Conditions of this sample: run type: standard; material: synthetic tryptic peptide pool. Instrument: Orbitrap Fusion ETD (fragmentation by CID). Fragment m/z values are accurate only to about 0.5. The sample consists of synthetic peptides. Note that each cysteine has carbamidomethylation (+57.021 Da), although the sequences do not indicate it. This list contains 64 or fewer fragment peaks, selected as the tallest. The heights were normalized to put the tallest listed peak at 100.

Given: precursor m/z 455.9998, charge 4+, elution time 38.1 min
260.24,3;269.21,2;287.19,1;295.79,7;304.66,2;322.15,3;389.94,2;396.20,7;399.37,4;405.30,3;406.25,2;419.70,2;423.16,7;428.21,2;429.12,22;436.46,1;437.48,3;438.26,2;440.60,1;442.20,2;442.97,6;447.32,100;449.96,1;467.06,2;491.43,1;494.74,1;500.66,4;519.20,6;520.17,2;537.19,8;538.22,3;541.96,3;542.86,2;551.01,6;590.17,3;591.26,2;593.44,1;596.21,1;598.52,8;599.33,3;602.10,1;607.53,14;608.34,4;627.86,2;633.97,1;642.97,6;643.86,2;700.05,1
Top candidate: QEALLHHVATIANTFR
Reliability: 99%
Formula: C81H129N25O23 | Precursor neutral mass: 1819.970 Da
Explained peaks: 322.15 y2, 423.16 y3, 429.12 b12^3, 447.32 y8^2, 519.20 y4-H2O, 537.19 y4, 598.52 b11-H2O^2, 607.53 b11^2, 642.97 b12^2